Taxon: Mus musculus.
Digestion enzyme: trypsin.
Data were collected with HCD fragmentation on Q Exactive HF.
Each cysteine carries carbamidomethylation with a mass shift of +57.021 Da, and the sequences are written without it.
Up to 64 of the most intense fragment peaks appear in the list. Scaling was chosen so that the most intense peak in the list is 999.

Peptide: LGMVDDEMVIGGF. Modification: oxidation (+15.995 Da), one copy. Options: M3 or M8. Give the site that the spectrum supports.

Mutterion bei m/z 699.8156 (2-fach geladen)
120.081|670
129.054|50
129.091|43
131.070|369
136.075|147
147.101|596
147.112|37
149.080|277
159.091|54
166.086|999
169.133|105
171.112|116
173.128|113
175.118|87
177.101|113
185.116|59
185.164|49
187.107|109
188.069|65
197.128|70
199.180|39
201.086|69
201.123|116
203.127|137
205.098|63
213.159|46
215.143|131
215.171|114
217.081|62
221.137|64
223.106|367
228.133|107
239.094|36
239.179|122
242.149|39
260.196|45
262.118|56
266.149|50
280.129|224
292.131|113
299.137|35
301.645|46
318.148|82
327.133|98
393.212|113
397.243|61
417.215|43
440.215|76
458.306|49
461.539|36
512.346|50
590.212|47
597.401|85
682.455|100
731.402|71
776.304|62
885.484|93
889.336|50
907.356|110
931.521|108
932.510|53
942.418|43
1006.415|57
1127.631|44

Judged by b3 at 318.148, b4 at 417.215 and b7 at 776.304, the fit is to M3 and not to M8. The site is M3: LGM(ox)VDDEMVIGGF.

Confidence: almost certain
Ions assigned: 166.086 y1 +F, 223.106 y2 +G, 280.129 y3 +G, 393.212 y4 +I, 171.112 b2 +LG, 318.148 b3 +M(ox), 417.215 b4 +V, 776.304 b7 +DDE, 907.356 b8 +M, 1006.415 b9 +V, 205.098 y2-18, 262.118 y3-18, 889.336 b8-18, 942.418 b9-64, 228.133 int IGG, 120.081 imm F